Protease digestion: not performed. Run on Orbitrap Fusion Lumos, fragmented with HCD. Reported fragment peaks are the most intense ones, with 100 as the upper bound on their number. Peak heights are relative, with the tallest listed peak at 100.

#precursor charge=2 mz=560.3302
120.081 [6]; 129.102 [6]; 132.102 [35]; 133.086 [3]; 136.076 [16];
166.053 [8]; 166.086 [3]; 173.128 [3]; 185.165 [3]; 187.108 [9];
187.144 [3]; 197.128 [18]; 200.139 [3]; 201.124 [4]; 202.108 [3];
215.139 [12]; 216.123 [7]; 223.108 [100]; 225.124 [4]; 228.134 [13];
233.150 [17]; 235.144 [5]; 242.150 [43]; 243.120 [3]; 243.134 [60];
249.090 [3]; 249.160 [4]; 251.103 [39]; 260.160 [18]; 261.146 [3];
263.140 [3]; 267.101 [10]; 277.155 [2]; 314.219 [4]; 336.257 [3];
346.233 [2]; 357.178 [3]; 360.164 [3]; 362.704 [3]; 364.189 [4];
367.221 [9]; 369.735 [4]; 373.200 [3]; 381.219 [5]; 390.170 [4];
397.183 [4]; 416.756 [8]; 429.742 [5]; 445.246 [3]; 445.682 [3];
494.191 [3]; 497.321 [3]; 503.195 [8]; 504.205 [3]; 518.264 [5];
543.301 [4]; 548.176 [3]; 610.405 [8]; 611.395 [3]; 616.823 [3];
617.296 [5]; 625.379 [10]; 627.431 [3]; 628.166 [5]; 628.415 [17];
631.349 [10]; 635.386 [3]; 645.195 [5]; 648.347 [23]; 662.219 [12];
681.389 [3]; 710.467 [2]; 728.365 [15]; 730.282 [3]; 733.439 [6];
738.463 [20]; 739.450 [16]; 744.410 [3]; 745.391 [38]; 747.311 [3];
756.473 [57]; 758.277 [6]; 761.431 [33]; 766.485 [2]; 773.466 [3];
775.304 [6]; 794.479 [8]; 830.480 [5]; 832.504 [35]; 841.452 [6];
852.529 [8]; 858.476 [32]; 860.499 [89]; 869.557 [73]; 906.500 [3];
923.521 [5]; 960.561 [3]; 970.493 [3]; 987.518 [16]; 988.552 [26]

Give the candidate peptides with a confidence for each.
SYIQRLVQI
Estimated probability: 99%

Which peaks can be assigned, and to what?
y1 (132.102) | Imm-Y (136.076) | int. VQ-CO (200.139) | a2 (223.108) | int. VQ (228.134) | y2-H2O (242.150) | y2-NH3 (243.134) | int. YI-CO (249.160) | b2 (251.103) | y2 (260.160) | int. YI (277.155) | b3 (364.189) | b6(2+) (381.219) | int. QRLV (497.321) | y5 (628.415) | b5 (648.347) | a6 (733.439) | y6-NH3 (739.450) | b6-NH3 (744.410) | y6 (756.473) | b6 (761.431) | a7 (832.504) | y7-NH3 (852.529) | b7 (860.499) | y7 (869.557) | a8 (960.561) | b8 (988.552)

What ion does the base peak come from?
m/z 223.108 is labelled a2, which refers to the first 2 residues (SY), charge 1+, minus CO.

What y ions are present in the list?
y1, y2, y5, y6 and y7.

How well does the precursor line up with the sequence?
Using the theoretical m/z of 560.3297, one obtains an error of +0.9 ppm.